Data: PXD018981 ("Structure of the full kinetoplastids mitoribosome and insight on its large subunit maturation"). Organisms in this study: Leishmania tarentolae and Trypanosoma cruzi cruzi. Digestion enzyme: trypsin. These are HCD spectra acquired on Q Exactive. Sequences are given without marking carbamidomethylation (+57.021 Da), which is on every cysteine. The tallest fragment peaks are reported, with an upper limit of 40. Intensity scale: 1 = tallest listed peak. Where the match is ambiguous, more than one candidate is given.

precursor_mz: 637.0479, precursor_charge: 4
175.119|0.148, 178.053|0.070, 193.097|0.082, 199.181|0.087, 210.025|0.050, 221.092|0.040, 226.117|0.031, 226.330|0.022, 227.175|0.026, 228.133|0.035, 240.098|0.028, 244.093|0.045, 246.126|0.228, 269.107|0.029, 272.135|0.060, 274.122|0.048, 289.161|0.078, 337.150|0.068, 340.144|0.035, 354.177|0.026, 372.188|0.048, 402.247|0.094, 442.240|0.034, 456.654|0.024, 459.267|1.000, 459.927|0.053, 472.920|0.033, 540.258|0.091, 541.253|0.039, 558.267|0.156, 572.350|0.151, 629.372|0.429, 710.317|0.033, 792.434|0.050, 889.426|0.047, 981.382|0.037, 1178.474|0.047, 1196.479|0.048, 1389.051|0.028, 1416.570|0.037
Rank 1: ENKWPAWMDHGADGTGYGIGLNR
Confidence: 90%
Chemical formula: C112H161N33O34S | Intensity explained: 70% | Source protein: Uncharacterized protein (LtaPh_3637500, A0A640KV49) | Organism: Leishmania tarentolae | Observed mass: 2544.162 Da | Order not shown by the fragments: E1-N2, P5-G16
Peak identities:
y1	175.119
y2	289.161
y3	402.247
y4	459.267
y5	572.350
y6	629.372
y7	792.434
b2	244.093
b3	372.188
b4	558.267
y2-NH3	272.135
y4-NH3	442.240
b3-H2O	354.177
b4-H2O	540.258
GY-CO internal	193.097
GY internal	221.092
LN internal	228.133
WPAW internal	541.253